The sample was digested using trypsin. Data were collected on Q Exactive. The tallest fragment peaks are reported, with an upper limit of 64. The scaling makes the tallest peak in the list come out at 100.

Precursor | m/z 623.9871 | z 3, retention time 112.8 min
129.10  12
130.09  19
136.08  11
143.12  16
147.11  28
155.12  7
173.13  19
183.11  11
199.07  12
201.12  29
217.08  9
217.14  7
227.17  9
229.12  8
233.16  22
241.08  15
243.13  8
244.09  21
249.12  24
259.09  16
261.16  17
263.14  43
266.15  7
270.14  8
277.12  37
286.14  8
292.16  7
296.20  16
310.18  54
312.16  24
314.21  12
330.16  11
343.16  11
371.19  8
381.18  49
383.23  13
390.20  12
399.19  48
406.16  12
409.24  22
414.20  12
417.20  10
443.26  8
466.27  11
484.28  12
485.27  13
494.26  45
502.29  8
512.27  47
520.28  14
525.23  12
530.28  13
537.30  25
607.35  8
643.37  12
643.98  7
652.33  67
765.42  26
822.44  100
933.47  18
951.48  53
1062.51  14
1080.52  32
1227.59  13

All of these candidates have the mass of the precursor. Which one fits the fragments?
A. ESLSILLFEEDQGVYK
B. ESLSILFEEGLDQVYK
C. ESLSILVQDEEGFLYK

B, i.e. ESLSILFEEGLDQVYK. Matches (b and y ions) = 10 for A, 15 for B and 8 for C.

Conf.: high, 99%
Identified fragments: 129.10 (y1-H2O), 130.09 (y1-NH3), 136.08 (immonium Y), 147.11 (y1), 173.13 (int. SL-CO), 183.11 (int. SL-H2O), 199.07 (b2-H2O), 201.12 (int. SL), 217.08 (b2), 227.17 (int. IL), 229.12 (int. LD), 233.16 (int. LF-CO), 241.08 (int. EE-H2O), 244.09 (int. DQ), 249.12 (int. FE-CO), 259.09 (int. EE), 261.16 (int. LF), 263.14 (int. VY), 277.12 (int. FE), 286.14 (int. GLD), 292.16 (y2-H2O), 296.20 (int. LSI-H2O), 310.18 (y2), 312.16 (b3-H2O), 314.21 (int. LSI), 330.16 (b3), 343.16 (int. DQV), 390.20 (int. LFE), 399.19 (b4-H2O), 406.16 (int. FEE), 409.24 (y3), 414.20 (int. GLDQ), 417.20 (b4), 502.29 (a5), 512.27 (b5-H2O), 520.28 (y4-NH3), 530.28 (b5), 537.30 (y4), 643.37 (b6), 652.33 (y5), 765.42 (y6), 822.44 (y7), 933.47 (y8-H2O), 951.48 (y8), 1062.51 (y9-H2O), 1080.52 (y9), 1227.59 (y10)